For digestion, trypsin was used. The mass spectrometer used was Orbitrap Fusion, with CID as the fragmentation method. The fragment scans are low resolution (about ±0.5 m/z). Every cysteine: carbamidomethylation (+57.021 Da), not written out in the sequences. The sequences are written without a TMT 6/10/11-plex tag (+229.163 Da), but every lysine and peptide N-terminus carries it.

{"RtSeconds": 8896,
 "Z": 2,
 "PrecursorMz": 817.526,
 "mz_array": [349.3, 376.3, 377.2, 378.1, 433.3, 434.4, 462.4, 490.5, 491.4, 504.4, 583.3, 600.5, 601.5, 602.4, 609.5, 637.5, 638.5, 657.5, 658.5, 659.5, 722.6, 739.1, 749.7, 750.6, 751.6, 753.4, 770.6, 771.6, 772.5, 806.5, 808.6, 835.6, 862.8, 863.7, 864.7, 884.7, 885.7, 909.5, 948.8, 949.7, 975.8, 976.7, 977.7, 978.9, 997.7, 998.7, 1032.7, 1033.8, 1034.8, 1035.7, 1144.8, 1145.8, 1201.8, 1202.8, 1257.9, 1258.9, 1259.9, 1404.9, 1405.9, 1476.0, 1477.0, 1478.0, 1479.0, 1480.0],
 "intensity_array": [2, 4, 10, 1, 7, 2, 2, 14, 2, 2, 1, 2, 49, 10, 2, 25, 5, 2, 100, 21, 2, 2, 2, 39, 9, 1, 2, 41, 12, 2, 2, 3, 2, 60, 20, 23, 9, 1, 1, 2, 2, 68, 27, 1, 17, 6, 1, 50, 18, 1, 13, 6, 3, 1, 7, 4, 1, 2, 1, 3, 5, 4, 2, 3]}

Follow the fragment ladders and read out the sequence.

The precursor m/z of 817.526 at charge 2+ translates to a neutral mass of 1633.037 Da.

y ladder as read from the C-terminus, with water plus a proton (19.018) as the base:
y1 376.3: +357.3 = K(+229.16)
y2 433.3: +57.0 = G
y3 504.4: +71.1 = A
y4 601.5: +97.1 = P
y5 658.5: +57.0 = G
y6 771.6: +113.1 = L/I
y7 884.7: +113.1 = L/I
y8 997.7: +113.0 = L/I
y9 1144.8: +147.1 = F
y10 1257.9: +113.1 = L/I
Going from the last y ion to the whole peptide (MH+): 376.1 = F with the terminal +229.16

Series: b; read from: N-terminus; start: a proton (1.007):
b1 377.2: +376.2 = F with the terminal +229.16
b2 490.5: +113.3 = L/I
b3 637.5: +147.0 = F
b4 750.6: +113.1 = L/I
b5 863.7: +113.1 = L/I
b6 976.7: +113.0 = L/I
b7 1033.8: +57.1 = G
b9 1201.8: +168.0 = a gap (could be A + P, in either order)
Remaining mass between the last b ion and MH+ - H2O: 414.2 = a gap (could be G + K(+229.16), in either order)

Answer: the peptide is FLFLLLGPAGK, with calculated mass 1633.037 Da. The steps do not tell L from I, so the letters chosen there are not shown by the ladders.

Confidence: high
Assigned peaks: 349.3: a1+, 376.3: y1+, 377.2: b1+, 378.1: b1+ 13C, 433.3: y2+, 434.4: y2+ 13C, 462.4: a2+, 490.5: b2+, 491.4: b2+ 13C, 504.4: y3+, 601.5: y4+, 602.4: y4+ 13C, 609.5: a3+, 637.5: b3+, 638.5: b3+ 13C, 658.5: y5+, 659.5: y5+ 13C, 750.6: b4+, 751.6: b4+ 13C, 771.6: y6+, 772.5: y6+ 13C, 835.6: a5+, 863.7: b5+, 864.7: b5+ 13C, 884.7: y7+, 885.7: y7+ 13C, 976.7: b6+, 977.7: b6+ 13C, 997.7: y8+, 998.7: y8+ 13C, 1033.8: b7+, 1034.8: b7+ 13C, 1144.8: y9+, 1145.8: y9+ 13C, 1201.8: b9+, 1202.8: b9+ 13C, 1257.9: y10+